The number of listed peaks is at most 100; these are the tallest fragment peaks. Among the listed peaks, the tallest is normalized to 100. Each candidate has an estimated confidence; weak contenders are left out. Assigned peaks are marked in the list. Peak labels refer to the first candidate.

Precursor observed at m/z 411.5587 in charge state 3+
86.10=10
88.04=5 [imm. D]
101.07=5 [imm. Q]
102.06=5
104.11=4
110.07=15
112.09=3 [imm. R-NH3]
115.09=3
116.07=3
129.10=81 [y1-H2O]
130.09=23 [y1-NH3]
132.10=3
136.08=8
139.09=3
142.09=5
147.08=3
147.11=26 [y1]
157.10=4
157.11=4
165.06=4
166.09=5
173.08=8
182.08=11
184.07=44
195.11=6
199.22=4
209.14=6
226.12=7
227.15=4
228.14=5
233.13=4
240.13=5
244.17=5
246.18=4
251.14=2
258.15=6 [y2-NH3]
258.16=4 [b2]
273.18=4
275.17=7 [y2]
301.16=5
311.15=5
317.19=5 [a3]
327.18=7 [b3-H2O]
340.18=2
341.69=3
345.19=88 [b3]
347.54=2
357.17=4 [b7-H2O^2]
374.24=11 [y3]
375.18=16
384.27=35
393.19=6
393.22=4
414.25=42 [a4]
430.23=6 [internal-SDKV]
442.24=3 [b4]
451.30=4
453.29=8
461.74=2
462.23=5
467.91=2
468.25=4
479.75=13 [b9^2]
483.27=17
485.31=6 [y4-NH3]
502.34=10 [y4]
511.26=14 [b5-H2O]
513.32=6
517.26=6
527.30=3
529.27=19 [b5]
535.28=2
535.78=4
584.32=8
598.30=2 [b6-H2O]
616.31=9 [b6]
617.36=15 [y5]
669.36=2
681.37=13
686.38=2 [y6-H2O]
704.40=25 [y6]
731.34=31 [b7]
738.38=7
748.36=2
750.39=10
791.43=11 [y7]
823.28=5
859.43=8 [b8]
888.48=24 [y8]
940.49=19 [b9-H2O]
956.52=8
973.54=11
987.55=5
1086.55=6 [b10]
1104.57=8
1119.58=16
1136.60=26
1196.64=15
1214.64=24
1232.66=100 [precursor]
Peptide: RTSPSSDKVQK, 99%
Mods: none | Elemental formula: C50H89N17O19 | Monoisotopic mass: 1231.6521 Da | Precursor mass error: +1.8 ppm | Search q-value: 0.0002 | Source protein: Vitamin K-dependent gamma-carboxylase (GGCX, P38435) | Position in protein: 9-19 | Protein's organism: Homo sapiens | Residues the ladder does not order: R1-T2

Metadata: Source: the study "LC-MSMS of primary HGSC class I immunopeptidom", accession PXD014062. The sample comes from Homo sapiens. Survey of the MHC class I immunopeptidome of primary high-grade serous ovarian cancer tumors to find tumor-specific antigens, including those from non-exonic and aberrantly expressed sequences. Each tumor was analysed separately, with some tumors injected twice; there are no treatment or control groups. The sample: material: ovarian tumor tissue; clinical group: high-grade serous ovarian carcinoma; extract: MHC class I immunoprecipitated peptides (W6/32). A protease was not used on the sample before the peptides were measured. Spectra from Q Exactive HF.